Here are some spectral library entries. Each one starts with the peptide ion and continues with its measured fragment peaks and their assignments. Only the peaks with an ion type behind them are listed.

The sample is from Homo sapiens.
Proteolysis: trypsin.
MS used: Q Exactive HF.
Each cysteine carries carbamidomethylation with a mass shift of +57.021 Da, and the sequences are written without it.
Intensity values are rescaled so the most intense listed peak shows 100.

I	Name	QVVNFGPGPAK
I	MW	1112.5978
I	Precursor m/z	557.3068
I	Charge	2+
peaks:
101.071: 13.5 a1
120.081: 48.2 imm(F)
129.103: 100.0 y1-H2O
130.087: 25.2 y1-NH3
147.113: 52.9 y1
200.139: 57.8 a2
210.123: 20.2 b2-H2O
315.205: 20.5 y3
469.277: 49.7 y5
526.298: 68.8 y6
673.366: 42.5 y7
787.408: 44.3 y8
886.486: 81.9 y9
$$$$
P(correct): 99%

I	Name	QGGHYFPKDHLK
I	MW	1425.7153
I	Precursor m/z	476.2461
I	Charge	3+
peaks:
101.071: 6.3 a1
110.072: 58.0 imm(H)
120.081: 73.9 imm(F)
129.102: 100.0 y1-H2O
130.087: 57.4 y1-NH3
136.076: 55.1 imm(Y)
147.113: 49.4 y1
169.060: 5.3 b2-NH3
195.088: 5.3 int. GH
226.155: 13.9 int. PK
251.150: 17.7 int. HL
252.109: 8.1 int. GGH
253.093: 23.3 int. DH
260.196: 16.3 y2
263.114: 14.9 b5-H2O++
360.214: 4.7 y6-H2O++
362.158: 36.4 b4-H2O
363.140: 53.8 b4-NH3
366.176: 15.3 int. DHL
369.218: 19.2 y6++
395.545: 4.7 y9+++
397.255: 19.9 y3
470.570: 7.5 parent-NH3+++
478.239: 25.9 int. PKDH
494.269: 13.8 y4-H2O
512.281: 17.2 y4
525.222: 17.8 b5-H2O
526.206: 50.4 b5-NH3
575.758: 26.1 b10-NH3++
591.323: 25.7 int. PKDHL
592.809: 5.1 y9++
622.360: 6.1 y5-H2O
640.377: 14.8 y5
649.834: 4.3 y11++
673.277: 26.0 b6-NH3
719.423: 6.7 y6-H2O
737.429: 40.6 y6
$$$$
P(correct): 99%

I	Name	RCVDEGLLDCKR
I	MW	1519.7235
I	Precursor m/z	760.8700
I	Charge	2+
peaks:
157.109: 11.1 y1-H2O
175.119: 41.3 y1
300.111: 8.5 b2-NH3
463.245: 69.5 y3
531.230: 53.3 b4
751.859: 23.4 parent-H2O++
752.359: 100.0 parent-NH3++
861.459: 9.5 y7
943.457: 8.2 b8
990.493: 34.0 y8
1058.493: 38.2 b9
1346.613: 23.5 b11
1364.647: 12.8 y11
$$$$
P(correct): 99%